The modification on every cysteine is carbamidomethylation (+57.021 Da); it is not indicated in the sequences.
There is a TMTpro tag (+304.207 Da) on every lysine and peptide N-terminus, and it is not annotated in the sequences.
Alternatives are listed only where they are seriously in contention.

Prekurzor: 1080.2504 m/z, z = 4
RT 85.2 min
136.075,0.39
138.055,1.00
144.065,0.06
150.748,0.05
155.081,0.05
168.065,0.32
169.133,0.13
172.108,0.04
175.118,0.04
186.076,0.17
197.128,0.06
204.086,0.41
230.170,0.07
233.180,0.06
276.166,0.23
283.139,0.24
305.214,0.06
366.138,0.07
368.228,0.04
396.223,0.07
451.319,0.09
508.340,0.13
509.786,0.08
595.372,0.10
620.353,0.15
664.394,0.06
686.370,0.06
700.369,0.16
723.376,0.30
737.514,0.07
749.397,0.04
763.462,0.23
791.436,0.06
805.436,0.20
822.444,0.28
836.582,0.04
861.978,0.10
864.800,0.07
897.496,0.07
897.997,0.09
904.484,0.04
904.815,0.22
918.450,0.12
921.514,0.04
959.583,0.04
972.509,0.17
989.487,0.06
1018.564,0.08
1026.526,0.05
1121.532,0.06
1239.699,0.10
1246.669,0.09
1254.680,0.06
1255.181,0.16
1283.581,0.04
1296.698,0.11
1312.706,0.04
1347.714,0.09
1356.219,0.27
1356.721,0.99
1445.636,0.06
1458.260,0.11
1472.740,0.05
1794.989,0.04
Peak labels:
175.118 → y1
276.166 → y2
737.514 → b1
836.582 → b2
1239.699 → b5
620.353 → b5++
700.369 → b6++
805.436 → b8++
861.978 → b9++
897.496 → b10++
138.055 → oxonium HexNAc fragment
144.065 → oxonium HexNAc fragment
168.065 → oxonium HexNAc-2H2O
186.076 → oxonium HexNAc-H2O
204.086 → oxonium HexNAc
366.138 → oxonium HexHexNAc
904.484 → Y1+++
1254.680 → Y0++
1356.219 → Y1++
396.223 → int. APLN
305.214 → intact tag
897.997 → b10++ iso1
1255.181 → Y0++ iso1
Proposed peptide: KVCQDCPLLAPLNDTR plus an N-glycan near 1810 Da; its composition is open
Match confidence: high, 90%

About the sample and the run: In terms of species, the sample is from Homo sapiens. Proteins were subjected to digestion with trypsin. Spectra were recorded on Orbitrap Exploris 480 using HCD fragmentation.